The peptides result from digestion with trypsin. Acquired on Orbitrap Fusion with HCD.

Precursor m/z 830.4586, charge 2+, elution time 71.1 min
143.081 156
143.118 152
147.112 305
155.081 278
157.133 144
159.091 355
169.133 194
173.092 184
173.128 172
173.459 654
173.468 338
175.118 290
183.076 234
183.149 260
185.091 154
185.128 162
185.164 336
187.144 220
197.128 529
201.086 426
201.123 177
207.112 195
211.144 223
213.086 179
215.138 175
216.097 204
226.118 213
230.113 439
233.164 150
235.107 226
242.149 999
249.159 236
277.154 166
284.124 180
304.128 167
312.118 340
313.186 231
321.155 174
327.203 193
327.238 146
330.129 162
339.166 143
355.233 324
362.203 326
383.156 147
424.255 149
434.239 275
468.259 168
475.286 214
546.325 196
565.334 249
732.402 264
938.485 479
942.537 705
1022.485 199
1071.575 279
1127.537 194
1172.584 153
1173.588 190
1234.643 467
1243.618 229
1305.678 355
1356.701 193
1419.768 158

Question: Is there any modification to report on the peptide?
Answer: No, nothing to report.

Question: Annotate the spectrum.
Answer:
b2 143.081
y1 147.112
immonium W 159.091
int. GTG 216.097
b3 242.149
a4 327.238
b4 355.233
y4 362.203
int. PIWA 468.259
y5 475.286
y6 546.325
y7 732.402
y9 942.537
y10 1071.575
y11 1234.643
y12 1305.678

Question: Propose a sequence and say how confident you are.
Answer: AAVIAYEPIWAIGTGK (near certain, 99%)

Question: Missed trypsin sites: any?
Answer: It has none.

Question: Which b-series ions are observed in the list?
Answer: b2, b3 and b4.